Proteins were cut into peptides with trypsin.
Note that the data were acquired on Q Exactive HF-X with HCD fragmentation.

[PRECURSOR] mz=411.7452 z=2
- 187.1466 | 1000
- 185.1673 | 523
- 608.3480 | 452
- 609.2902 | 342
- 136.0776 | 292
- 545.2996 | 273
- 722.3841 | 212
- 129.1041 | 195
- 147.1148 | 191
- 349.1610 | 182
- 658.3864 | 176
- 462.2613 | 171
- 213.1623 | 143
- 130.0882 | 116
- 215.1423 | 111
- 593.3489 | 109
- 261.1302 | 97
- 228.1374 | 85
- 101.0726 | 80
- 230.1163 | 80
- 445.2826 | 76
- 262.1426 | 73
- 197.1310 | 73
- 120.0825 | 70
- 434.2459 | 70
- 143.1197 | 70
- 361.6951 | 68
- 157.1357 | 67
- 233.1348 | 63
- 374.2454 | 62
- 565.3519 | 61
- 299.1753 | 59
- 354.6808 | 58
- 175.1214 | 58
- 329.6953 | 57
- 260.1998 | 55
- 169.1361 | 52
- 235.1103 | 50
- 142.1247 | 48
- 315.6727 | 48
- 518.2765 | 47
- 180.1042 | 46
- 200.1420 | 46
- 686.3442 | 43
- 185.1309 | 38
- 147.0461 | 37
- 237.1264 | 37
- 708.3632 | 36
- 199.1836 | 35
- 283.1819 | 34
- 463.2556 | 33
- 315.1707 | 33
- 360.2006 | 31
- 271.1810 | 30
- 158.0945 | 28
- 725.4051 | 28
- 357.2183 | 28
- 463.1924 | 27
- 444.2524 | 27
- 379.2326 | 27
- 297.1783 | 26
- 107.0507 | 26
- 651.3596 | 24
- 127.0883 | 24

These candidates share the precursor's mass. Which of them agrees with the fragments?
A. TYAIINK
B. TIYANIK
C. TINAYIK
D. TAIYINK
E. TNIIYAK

The answer is B. Matched b and y ions by option: 2 for A, 6 for B, 4 for C, 2 for D and 1 for E.

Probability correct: 0.99
Fragment assignments:
m/z 129.1041: y1-H2O
m/z 130.0882: y1-NH3
m/z 136.0776: Y immonium
m/z 147.1148: y1
m/z 187.1466: a2
m/z 197.1310: b2-H2O
m/z 215.1423: b2
m/z 260.1998: y2
m/z 299.1753: internal-ANI
m/z 357.2183: y3-NH3
m/z 360.2006: b3-H2O
m/z 374.2454: y3
m/z 445.2826: y4
m/z 608.3480: y5